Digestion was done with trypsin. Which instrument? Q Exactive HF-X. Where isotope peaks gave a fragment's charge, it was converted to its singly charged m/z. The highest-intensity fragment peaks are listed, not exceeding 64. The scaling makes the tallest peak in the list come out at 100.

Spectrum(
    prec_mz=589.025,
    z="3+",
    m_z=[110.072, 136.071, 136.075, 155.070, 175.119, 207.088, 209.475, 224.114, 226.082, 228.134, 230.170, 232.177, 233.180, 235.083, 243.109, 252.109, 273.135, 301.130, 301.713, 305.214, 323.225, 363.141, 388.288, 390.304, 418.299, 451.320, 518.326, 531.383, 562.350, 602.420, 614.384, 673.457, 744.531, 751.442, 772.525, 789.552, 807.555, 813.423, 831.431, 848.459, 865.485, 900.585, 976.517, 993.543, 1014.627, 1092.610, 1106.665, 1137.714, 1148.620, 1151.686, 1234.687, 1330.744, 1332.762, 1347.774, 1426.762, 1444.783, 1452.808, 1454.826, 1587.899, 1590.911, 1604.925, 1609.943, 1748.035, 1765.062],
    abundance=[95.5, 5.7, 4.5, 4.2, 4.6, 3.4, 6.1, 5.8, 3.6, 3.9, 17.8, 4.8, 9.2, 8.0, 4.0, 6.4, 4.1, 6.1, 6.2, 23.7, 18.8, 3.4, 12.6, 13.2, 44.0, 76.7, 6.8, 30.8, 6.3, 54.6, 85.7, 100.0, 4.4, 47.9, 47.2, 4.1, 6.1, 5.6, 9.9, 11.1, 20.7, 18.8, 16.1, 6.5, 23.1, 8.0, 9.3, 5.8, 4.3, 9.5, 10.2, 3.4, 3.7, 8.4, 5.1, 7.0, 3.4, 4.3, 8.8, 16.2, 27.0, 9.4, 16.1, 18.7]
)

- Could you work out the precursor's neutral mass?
  1764.053 Da, calculated as (m/z − 1.00728) × 3.

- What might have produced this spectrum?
  [+304.2071]-IIAAVQNHYK[+304.2071] - confident

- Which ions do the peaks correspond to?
  b4 at 673.457 | imm. H at 110.072 | y2 at 614.384 | y1 at 451.320 | b3 at 602.420 | y3 at 751.442 | b5 at 772.525 | b1 at 418.299 | b2 at 531.383 | whole tag at 305.214 | b7 at 1014.627 | y4 at 865.485 | b6 at 900.585 | precursor at 1765.062 | y5-NH3 at 976.517 | a1 at 390.304 | y4-NH3 at 848.459 | y8 at 1234.687 | b8 at 1151.686 | y9 at 1347.774 | y6 at 1092.610 | y5 at 993.543 | internal NH at 252.109 | internal HY at 301.130 | internal NH-CO at 224.114 | imm. Y at 136.075 | a5 at 744.531 | internal HY-CO at 273.135 | internal QN at 243.109 | internal VQ at 228.134 | y9-NH3 at 1330.744

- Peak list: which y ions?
  y1, y2, y3, y4, y5, y6, y8 and y9.

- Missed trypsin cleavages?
  No site was missed.

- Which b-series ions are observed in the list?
  b1, b2, b3, b4, b5, b6, b7 and b8.